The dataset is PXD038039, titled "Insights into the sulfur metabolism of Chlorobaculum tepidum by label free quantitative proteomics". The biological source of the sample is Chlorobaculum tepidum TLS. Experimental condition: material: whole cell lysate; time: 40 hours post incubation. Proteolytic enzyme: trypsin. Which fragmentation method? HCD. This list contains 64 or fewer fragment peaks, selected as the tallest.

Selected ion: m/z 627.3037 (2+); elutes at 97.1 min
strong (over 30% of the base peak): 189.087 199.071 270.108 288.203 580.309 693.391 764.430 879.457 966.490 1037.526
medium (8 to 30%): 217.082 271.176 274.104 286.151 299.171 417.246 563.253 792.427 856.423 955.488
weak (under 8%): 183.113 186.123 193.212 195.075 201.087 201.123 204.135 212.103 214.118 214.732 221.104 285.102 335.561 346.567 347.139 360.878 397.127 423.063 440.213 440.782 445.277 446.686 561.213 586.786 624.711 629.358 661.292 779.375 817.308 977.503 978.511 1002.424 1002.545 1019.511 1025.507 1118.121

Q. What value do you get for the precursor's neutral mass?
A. The calculation (m/z − 1.00728) × 2 returns 1252.593 Da.

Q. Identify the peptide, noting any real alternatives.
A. DTASDALYEIR (99%)

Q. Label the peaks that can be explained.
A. 288.20 -> y2, 417.25 -> y3, 580.31 -> y4, 693.39 -> y5, 764.43 -> y6, 879.46 -> y7, 966.49 -> y8, 1037.53 -> y9, 217.08 -> b2, 561.21 -> b6, 271.18 -> y2-NH3, 1019.51 -> y9-H2O, 199.07 -> b2-H2O, 270.11 -> b3-H2O, 189.09 -> a2, 274.10 -> internal-ASD

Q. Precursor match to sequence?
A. Computed m/z 627.3040, giving -0.6 ppm error.